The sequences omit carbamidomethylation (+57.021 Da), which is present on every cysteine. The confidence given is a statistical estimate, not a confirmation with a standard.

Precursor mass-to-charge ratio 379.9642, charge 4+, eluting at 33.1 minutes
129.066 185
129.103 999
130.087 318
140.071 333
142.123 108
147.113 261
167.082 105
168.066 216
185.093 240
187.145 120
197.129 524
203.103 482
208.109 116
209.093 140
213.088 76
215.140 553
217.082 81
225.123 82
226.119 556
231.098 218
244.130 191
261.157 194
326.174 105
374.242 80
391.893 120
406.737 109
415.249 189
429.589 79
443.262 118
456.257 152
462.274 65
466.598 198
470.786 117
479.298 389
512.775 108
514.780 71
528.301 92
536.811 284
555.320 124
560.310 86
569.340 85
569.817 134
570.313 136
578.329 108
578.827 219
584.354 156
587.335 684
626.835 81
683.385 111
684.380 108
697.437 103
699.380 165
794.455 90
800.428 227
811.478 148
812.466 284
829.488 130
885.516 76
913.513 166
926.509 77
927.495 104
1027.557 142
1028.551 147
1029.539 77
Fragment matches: 147.113 y1; 261.157 y2; 374.242 y3; 560.310 y5; 829.488 y7; 415.249 y7 2+; 479.298 y8 2+; 536.811 y9 2+; 587.335 y10 2+; 391.893 y10 3+; 429.589 y11 3+; 231.098 b2; 129.103 y1-H2O; 130.087 y1-NH3; 244.130 y2-NH3; 699.380 y6-NH3; 811.478 y7-H2O; 812.466 y7-NH3; 406.737 y7-NH3 2+; 470.786 y8-NH3 2+; 528.301 y9-NH3 2+; 578.329 y10-H2O 2+; 578.827 y10-NH3 2+; 213.088 b2-H2O; 326.174 b3-H2O; 203.103 a2; 187.145 int(IT-CO); 197.129 int(IT-H2O); 215.140 int(IT); 217.082 int(TD); 456.257 int(LRGE)
ID: TEITDKLRGEINK [0.99]
Monoisotopic mass: 1515.8257 Da
Mass error: +1.3 ppm
Share of listed intensity explained: 61%
Bonds covered: 9 of 12
Measured neutral mass: 1515.828 Da

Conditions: The origin of the sample is Homo sapiens. Protease: trypsin. These are HCD spectra.